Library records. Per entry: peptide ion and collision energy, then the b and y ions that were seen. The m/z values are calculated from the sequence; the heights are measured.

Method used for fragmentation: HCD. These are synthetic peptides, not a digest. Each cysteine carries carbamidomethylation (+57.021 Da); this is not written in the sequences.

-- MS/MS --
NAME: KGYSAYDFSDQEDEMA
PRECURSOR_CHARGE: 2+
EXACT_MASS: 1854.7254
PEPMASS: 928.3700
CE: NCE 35
> 186.124 6 [b_2],
> 221.095 66 [y_2],
> 349.187 20 [b_3],
> 350.138 22 [y_3],
> 436.219 19 [b_4],
> 507.256 52 [b_5],
> 670.320 67 [b_6],
> 722.266 8 [y_6],
> 785.346 100 [b_7],
> 837.293 7 [y_7],
> 932.415 64 [b_8],
> 1019.447 40 [b_9],
> 1134.474 50 [b_10],
> 1262.532 19 [b_11]

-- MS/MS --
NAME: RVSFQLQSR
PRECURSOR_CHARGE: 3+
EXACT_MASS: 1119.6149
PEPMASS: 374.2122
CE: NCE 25
> 175.119 13 [y_1],
> 195.608 2 [y_3^2],
> 245.642 1 [b_4^2],
> 252.150 6 [y_4^2],
> 256.177 10 [b_2],
> 262.151 36 [y_2],
> 309.672 7 [b_5^2],
> 343.209 64 [b_3],
> 390.210 100 [y_3],
> 490.277 76 [b_4],
> 503.294 99 [y_4],
> 618.336 61 [b_5],
> 631.352 10 [y_5],
> 731.420 6 [b_6]

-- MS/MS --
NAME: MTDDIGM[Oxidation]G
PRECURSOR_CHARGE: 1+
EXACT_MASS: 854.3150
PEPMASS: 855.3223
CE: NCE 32
> 223.075 18 [y_2],
> 233.095 32 [b_2],
> 280.096 26 [y_3],
> 348.122 13 [b_3],
> 393.180 7 [y_4],
> 463.149 100 [b_4],
> 576.233 6 [b_5],
> 633.255 8 [b_6],
> 780.290 3 [b_7]